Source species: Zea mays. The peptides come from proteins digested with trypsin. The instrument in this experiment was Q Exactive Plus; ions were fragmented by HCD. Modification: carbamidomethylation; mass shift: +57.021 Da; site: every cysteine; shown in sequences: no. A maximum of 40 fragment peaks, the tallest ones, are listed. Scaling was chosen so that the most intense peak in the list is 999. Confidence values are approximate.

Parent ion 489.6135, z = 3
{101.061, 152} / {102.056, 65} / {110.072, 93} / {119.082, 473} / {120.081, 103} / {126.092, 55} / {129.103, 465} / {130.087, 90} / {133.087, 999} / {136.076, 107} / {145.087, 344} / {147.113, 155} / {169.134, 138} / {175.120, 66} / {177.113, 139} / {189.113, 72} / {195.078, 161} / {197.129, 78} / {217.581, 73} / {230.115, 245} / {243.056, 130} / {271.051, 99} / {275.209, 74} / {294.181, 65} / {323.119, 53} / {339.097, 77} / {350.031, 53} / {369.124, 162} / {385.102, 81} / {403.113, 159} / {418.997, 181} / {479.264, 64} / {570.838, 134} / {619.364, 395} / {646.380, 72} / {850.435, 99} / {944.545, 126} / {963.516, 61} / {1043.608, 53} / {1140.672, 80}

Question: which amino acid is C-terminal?
K, lysine.

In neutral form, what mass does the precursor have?
1465.819 Da, i.e. (m/z − 1.00728) × 3.

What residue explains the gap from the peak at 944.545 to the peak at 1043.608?
A residue mass of 99.068, that of valine (V), matches the observed gap of 99.063.

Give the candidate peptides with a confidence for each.
- TQPPVANLEELKK, probability 0.99

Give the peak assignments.
129.103: y1-H2O; 619.364: y11²⁺; 230.115: b2; 147.113: y1; 570.838: y10²⁺; 944.545: y8; 130.087: y1-NH3; 1140.672: y10; 275.209: y2; 646.380: y5; 294.181: PPV internal; 102.056: imm(E); 479.264: PPVAN internal; 1043.608: y9

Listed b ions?
b2.

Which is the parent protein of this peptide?
monodehydroascorbate reductase (NADH) (AFRR_1, A0A3L6G1K4), residues 414 to 426; the same sequence is also encoded elsewhere (other genes: 2).